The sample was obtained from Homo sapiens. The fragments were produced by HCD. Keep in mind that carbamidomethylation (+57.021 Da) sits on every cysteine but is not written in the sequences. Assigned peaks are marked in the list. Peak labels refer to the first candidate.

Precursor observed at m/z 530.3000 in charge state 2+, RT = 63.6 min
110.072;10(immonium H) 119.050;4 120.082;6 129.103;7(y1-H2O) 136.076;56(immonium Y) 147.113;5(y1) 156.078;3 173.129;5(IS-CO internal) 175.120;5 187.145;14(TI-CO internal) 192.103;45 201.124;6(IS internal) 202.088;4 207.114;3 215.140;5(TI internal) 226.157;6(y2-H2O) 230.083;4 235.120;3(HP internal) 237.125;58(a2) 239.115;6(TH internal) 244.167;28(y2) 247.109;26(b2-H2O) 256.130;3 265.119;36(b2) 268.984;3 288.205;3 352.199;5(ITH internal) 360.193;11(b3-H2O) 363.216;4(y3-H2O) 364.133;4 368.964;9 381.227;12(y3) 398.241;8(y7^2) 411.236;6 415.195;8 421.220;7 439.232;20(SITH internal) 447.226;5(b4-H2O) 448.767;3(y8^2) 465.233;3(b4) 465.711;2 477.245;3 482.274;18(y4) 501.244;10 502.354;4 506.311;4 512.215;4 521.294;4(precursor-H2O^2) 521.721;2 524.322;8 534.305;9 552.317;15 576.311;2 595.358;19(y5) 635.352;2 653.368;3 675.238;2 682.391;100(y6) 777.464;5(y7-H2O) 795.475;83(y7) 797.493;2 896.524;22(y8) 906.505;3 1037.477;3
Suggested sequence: YTISITHPK (prob. 99%)
PTMs: none
Chemical formula: C49H78N12O14
Precursor mass error: +8.9 ppm
Matched intensity: 75%
From protein: Glutamyl aminopeptidase (ENPEP, Q07075)
Location: 243-251
Observed mass: 1058.585 Da
Residues whose order the peaks leave open: none